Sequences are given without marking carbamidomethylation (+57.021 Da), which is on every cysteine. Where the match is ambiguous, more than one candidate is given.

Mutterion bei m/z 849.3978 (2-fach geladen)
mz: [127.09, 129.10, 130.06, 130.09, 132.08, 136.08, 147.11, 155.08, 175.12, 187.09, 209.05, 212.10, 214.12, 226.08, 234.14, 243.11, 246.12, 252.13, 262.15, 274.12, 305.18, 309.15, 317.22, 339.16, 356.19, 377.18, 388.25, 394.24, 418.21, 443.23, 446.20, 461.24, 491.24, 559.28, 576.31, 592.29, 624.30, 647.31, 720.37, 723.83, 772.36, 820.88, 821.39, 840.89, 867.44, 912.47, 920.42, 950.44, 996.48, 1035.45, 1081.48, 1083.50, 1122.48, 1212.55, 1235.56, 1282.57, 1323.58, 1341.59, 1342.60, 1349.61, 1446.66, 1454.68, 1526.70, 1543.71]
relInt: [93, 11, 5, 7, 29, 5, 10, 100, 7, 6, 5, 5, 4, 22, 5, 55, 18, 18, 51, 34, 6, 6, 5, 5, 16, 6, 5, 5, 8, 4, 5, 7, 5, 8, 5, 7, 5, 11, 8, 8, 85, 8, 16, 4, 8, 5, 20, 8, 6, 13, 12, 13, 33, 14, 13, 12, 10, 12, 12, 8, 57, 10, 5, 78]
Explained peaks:
- 127.09: a2
- 155.08: b2
- 175.12: y1
- 212.10: int(PN)
- 214.12: int(NV)
- 252.13: b3
- 262.15: y2
- 309.15: int(PPN)
- 377.18: y3
- 446.20: b5-NH3
- 559.28: b6-NH3
- 576.31: b6
- 624.30: int(PPNLSD)
- 647.31: y6
- 723.83: y13(2+)
- 772.36: y14(2+)
- 820.88: y15(2+)
- 821.39: y15(2+) isotope
- 920.42: y8
- 1035.45: y9
- 1122.48: y10
- 1235.56: y11
- 1349.61: y12
- 1446.66: y13
- 1543.71: y14
Rank 1: GPPPNLSDCIGNVDSR
Confidence in the match: 0.99
Mods: only the fixed ones
Formula: C69H112N22O26S
Calculated mass: 1696.7839 Da
Precursor error: -1.7 ppm
Share of listed intensity explained: 61%
Protein match: Charged multivesicular body protein 5 (CHMP5, A0A671TTD7)
Location: 12-27
Protein's organism: Sparus aurata
Measured neutral mass: 1696.781 Da
Order taken from the database: C9-I10, G11-V13

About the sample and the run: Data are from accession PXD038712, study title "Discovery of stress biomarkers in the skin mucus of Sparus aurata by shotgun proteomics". The sample analysed here came from Sparus aurata. The digestion used trypsin. The mass spectrometer was Q Exactive.